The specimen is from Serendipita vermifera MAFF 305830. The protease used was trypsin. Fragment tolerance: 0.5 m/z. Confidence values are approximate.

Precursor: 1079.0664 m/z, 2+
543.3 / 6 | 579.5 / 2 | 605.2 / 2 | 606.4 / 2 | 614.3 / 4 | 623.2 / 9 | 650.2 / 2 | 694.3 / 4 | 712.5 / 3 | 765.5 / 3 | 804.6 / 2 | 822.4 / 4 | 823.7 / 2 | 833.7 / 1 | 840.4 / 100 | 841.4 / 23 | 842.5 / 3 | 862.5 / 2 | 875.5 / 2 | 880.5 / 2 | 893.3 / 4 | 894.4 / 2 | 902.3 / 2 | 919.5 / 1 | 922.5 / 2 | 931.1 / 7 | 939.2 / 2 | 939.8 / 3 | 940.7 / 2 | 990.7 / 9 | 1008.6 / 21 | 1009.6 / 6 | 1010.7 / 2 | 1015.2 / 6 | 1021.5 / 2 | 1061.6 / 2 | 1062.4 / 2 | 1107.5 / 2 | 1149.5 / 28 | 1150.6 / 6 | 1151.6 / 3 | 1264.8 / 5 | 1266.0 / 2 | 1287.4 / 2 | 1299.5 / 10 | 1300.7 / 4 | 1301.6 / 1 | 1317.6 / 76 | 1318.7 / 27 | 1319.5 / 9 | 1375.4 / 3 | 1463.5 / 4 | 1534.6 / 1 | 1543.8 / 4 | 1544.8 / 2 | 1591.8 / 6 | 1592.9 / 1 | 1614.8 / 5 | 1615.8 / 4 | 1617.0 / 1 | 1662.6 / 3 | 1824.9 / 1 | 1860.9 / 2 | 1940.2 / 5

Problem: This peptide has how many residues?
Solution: Length: 23 residues.

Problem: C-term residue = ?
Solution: Lysine, i.e. K.

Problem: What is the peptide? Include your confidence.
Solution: {"AGPAPTAGAAQDPLVPEAPIDAK": "99%"}

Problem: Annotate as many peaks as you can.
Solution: y8 = 840.4, b15 = 1317.6, y11 = 1149.5, b15 M+1 = 1318.7, y8 M+1 = 841.4, b12 = 1008.6, b15-18 = 1299.5, b8 = 623.2, y19^2 = 931.1, y11 M+1 = 1150.6, y5 = 543.3, y16 = 1591.8, b12 M+1 = 1009.6, y21^2 = 1015.2, y12 = 1264.8, b18 = 1614.8, y6 = 614.3, b17 = 1543.8, b18 M+1 = 1615.8, b9 = 694.3, b11 = 893.3, y8-18 = 822.4, y14 = 1463.5, b10 = 765.5, y9-17 = 922.5, y19 = 1860.9, y12 M+1 = 1266.0, b11 M+1 = 894.4, b17 M+1 = 1544.8, y16 M+1 = 1592.9, b20 = 1824.9

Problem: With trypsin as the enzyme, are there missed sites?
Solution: No, none.

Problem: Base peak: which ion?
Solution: The signal at m/z 840.4 is annotated y8: the last 8 residues (PEAPIDAK), charge 1+.